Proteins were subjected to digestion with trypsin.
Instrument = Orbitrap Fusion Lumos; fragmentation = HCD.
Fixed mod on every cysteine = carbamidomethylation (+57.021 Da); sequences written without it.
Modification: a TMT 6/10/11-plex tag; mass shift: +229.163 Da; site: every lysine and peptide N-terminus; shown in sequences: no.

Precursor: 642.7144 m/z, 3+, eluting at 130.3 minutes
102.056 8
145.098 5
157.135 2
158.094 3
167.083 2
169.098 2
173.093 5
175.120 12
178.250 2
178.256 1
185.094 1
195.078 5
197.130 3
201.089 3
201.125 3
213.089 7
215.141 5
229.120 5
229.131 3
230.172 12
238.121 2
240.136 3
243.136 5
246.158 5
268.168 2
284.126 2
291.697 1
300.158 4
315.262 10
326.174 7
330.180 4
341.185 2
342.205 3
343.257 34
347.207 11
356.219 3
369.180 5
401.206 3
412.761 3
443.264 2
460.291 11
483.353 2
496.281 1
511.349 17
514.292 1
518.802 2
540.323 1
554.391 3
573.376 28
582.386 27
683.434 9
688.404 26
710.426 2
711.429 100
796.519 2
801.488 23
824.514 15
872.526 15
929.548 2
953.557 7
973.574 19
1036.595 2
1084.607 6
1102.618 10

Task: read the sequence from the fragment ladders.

The precursor appears at m/z 642.7144 with charge 3+; its neutral mass is 1925.121 Da.

y ladder, read from the C-terminal end, beginning with water plus a proton (19.018):
y1 175.120: +156.102 = R
y2 246.158: +71.038 = A
y3 347.207: +101.049 = T
y4 460.291: +113.084 = L/I
y5 573.376: +113.085 = L/I
y6 688.404: +115.028 = D
y7 801.488: +113.084 = L/I
y8 872.526: +71.038 = A
y9 973.574: +101.048 = T
y10 1102.618: +129.044 = E
The gap from the last y ion to the whole peptide (MH+) is 823.51, which corresponds to an unread stretch

b series, read from the N-terminus, starting from a proton (1.007):
b1 343.257: +342.250 = L/I with the terminal +229.16
b3 511.349: +168.092 = a gap, perhaps A + P
b4 582.386: +71.037 = A
b5 711.429: +129.043 = E
b6 824.514: +113.085 = L/I
b7 953.557: +129.043 = E

From these steps alone: L(168.092 Da)AELETALDLLTAR. Leu and Ile weigh the same, so both are written L.

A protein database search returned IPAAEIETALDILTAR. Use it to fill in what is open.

168.092 Da is PA, whose residues add up to 168.090.
Total: 1925.104 Da calculated, 1925.121 Da from the precursor.

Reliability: 0.99
Assignments:
711.43 b5
343.26 b1
573.38 y5
582.39 b4
688.40 y6
801.49 y7
973.57 y9
511.35 b3
824.51 b6
872.53 y8
230.17 whole tag
175.12 y1
460.29 y4
347.21 y3
315.26 a1
1102.62 y10
683.43 a5
102.06 immonium E
953.56 b7
1084.61 y10-H2O
246.16 y2
215.14 int. LT
145.10 int. TA-CO
173.09 int. TA
369.18 int. PAAE
243.14 int. EI
229.12 int. LD
330.18 y3-NH3
300.16 int. ALD
554.39 a4
401.21 int. TALD
201.13 int. LD-CO
229.13 y2-NH3
197.13 int. LT-H2O
201.09 int. AE
342.21 int. LDI
240.14 int. PAA
158.09 y1-NH3
1036.60 b8-H2O
169.10 int. PA
443.26 y4-NH3
796.52 a6
483.35 a3
496.28 y14+++